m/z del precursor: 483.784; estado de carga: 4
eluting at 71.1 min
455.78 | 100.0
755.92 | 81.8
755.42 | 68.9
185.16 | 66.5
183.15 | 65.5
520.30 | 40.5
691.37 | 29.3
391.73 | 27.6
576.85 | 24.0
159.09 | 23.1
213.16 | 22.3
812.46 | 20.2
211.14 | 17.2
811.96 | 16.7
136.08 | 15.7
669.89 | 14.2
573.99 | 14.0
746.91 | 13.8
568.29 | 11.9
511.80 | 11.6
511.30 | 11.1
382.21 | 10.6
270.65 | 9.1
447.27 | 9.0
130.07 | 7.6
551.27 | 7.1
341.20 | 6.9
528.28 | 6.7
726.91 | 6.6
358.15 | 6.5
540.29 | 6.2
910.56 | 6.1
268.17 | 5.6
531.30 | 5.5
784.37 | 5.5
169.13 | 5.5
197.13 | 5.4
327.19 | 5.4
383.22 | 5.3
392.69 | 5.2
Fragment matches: 910.56 -> y7; 455.78 -> y7 2+; 520.30 -> y8 2+ +E; 576.85 -> y9 2+ +I; 669.89 -> y10 2+ +W; 726.91 -> y11 2+ +N; 755.42 -> y12 2+ +G; 811.96 -> y13 2+ +I; 573.99 -> y14 3+ +P; 213.16 -> b2 +VL; 447.27 -> y7-NH3 2+; 511.30 -> y8-H2O 2+; 746.91 -> y12-NH3 2+; 185.16 -> a2; 183.15 -> int LP-CO; 211.14 -> int LP; 268.17 -> int PIG; 358.15 -> int GNW; 382.21 -> int PIGN; 568.29 -> int PIGNW; 159.09 -> Imm-W; 511.80 -> y8-H2O 2+ iso1; 755.92 -> y12 2+ iso1; 812.46 -> y13 2+ iso1
Sequences that fit:
1. VLPIGNWIEPPKRERK (confidence 99%)
Molecular formula: C89H146N26O22 | Bonds covered: 8 of 15 | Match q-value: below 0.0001 | Protein match: Chromatin-remodeling complex ATPase chain Iswi isoform X1 (LOC113508326, A0A7E5X3T9) | Protein positions: 681-696 | Species: Trichoplusia ni | Measured neutral mass: 1931.107 Da

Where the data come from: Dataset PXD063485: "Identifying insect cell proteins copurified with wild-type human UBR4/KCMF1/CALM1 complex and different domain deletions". The sample material stems from Trichoplusia ni. Recorded for this sample: strain: High Five cells; material: purified recombinant human UBR4/KCMF1/CALM1 complex with copurified insect proteins; extract: HisTrap affinity and size-exclusion purification. The sample was digested using trypsin. Instrument and fragmentation method: Orbitrap Exploris 480, HCD.